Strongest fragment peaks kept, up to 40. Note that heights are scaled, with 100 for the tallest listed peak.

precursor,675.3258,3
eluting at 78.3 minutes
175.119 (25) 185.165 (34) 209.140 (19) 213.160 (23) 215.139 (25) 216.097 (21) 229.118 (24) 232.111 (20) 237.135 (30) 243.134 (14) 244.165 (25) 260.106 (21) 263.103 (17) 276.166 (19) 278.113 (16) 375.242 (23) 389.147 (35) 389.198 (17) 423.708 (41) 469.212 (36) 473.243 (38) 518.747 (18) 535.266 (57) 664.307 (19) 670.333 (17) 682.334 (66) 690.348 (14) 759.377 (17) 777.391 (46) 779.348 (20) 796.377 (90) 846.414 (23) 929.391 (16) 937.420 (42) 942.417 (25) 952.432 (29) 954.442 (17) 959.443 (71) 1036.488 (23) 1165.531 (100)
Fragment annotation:
796.377 y6
959.443 y7
682.334 y5
535.266 y4
185.165 a2
942.417 y7-NH3
175.119 y1
229.118 internal-DI
213.160 b2
216.097 internal-SQ
260.106 internal-C(cam)V
232.111 internal-C(cam)V-CO
779.348 y6-NH3
276.166 y2
954.442 y15-NH3++
263.103 internal-FD
278.113 internal-YN
690.348 b6
Candidate: VLSQFDFDIYNFC(cam)VTR (prob. 99%)
Mods: carbamidomethylation on C13 | Calculated monoisotopic mass: 2022.9509 Da | Explained intensity: 47% | Cleavages seen: 8 of 15 | Source protein: Uncharacterized protein (PSYICH_LOCUS13042, A0A9P0GF13) | Order not shown by the fragments: V1-L2, S3-D6, F7-I9, C13-V14

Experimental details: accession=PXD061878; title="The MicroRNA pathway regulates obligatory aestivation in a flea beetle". Origin (species): Psylliodes chrysocephalus. Sample details: material: whole body, adult females (pool of 4). Protease: trypsin. Instrument = Q Exactive; fragmentation = HCD.